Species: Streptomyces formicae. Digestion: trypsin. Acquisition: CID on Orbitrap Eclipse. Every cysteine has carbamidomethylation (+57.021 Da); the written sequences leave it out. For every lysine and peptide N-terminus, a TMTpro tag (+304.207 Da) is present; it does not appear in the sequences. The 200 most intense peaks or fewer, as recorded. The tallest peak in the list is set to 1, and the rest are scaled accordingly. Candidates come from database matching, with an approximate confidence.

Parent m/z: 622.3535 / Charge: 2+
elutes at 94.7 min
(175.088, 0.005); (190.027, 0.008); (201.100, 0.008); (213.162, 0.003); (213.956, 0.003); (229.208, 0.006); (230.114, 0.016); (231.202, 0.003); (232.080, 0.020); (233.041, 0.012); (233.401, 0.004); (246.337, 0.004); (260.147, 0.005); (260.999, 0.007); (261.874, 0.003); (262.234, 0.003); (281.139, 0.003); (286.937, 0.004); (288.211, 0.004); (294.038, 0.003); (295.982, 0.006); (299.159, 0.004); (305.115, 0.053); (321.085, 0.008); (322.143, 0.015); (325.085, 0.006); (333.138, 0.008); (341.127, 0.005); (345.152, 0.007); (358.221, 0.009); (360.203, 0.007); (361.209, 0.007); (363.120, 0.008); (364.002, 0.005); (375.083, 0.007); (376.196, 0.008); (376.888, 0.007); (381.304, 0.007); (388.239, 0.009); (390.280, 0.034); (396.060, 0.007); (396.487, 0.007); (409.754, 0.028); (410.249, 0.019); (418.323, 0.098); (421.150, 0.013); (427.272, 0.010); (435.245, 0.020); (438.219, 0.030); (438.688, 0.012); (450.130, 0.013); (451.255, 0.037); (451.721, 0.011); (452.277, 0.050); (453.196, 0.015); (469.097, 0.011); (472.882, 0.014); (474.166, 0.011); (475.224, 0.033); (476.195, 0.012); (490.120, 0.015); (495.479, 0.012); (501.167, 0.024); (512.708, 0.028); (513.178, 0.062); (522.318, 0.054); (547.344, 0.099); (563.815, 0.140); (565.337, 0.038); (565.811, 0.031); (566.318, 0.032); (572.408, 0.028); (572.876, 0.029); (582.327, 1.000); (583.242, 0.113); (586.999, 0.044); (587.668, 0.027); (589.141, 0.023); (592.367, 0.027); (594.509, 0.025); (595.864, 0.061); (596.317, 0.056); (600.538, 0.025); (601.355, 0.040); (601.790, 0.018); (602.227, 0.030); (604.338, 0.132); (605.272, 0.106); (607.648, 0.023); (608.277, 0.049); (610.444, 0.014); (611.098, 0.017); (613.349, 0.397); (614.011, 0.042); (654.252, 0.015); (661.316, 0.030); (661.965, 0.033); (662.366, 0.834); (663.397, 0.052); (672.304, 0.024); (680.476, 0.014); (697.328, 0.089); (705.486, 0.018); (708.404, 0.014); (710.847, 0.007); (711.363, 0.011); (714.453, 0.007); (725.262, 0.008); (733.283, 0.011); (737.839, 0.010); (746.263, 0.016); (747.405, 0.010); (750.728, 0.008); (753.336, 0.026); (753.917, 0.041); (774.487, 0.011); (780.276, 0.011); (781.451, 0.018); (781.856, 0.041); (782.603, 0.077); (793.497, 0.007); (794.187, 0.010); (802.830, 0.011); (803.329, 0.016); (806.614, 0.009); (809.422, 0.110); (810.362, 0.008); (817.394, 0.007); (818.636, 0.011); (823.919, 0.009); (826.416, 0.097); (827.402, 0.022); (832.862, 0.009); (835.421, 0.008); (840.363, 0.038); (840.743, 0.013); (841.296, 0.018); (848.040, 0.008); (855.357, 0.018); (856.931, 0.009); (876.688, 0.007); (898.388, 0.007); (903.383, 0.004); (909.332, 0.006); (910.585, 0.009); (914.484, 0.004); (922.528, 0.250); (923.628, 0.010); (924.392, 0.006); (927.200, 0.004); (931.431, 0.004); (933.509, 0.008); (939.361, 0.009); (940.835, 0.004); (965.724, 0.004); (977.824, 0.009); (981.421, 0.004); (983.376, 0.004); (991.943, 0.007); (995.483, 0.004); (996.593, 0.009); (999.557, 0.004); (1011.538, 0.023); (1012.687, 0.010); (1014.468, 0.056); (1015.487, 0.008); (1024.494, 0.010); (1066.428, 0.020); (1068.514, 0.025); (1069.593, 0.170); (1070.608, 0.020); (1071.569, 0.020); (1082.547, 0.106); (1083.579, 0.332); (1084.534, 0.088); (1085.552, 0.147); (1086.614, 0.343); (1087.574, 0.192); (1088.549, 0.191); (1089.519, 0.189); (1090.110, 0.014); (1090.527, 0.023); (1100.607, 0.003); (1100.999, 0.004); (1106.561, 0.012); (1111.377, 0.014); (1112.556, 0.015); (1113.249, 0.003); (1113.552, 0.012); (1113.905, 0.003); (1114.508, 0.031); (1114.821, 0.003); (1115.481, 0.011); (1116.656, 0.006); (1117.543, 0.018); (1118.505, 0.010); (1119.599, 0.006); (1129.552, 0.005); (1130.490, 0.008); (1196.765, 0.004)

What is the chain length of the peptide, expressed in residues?
Residue count: 7.

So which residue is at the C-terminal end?
It is arginine (R).

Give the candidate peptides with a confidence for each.
IEDFLFR, 99%

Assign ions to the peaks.
547.34  b(2)
582.33  y(4)
613.35  precursor-H2O^2
662.37  b(3)
781.45  a(4)
809.42  b(4)
826.42  y(6)
922.53  b(5)
1069.59  b(6)
1070.61  b(6) 13C